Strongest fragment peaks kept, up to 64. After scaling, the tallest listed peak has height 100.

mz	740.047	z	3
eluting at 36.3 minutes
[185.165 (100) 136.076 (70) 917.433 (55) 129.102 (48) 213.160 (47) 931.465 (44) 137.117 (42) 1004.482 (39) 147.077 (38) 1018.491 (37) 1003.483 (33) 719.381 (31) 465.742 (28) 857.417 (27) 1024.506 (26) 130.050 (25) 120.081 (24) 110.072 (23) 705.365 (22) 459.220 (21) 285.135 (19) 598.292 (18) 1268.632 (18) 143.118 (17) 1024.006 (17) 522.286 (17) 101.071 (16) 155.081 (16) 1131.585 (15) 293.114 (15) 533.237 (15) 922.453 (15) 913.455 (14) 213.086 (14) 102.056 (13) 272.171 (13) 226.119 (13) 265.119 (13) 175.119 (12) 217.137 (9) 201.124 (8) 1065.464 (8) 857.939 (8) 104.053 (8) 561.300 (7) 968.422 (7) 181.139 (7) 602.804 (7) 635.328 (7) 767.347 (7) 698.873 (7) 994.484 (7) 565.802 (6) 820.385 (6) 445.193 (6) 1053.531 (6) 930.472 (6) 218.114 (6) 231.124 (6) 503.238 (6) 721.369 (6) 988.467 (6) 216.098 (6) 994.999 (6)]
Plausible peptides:
- LVYETTDKHLSPDGQYVPR (prob. 0.99)
PTMs: none
Formula: C99H152N26O32
Monoisotopic mass: 2217.1066 Da
Explained intensity: 47%
Neutral mass: 2217.119 Da
Stretches of unproven order: L1-V2, Y3-E4, T5-D7, P12-D13, G14-V17
Annotation:
mz,ion
175.119,y1+
272.171,y2+
719.381,y6+
931.465,y8+
1018.491,y9+
1131.585,y10+
1268.632,y11+
698.873,y12++
857.417,y15++
1003.483,y17++
213.160,b2+
913.455,y8-H2O+
994.484,y17-H2O++
635.328,b11-H2O++
185.165,a2+
201.124,int. LS
213.086,int. PD
265.119,int. YE-CO
293.114,int. YE
101.071,immonium Q
102.056,immonium E
110.072,immonium H
136.076,immonium Y

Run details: Sample from Homo sapiens. Sample details: strain: MCF-7; material: cell lysate; method: SILAC, Q Exactive; silac pair: MCF-7 vs MCF-7 control. Fragmentation used: HCD.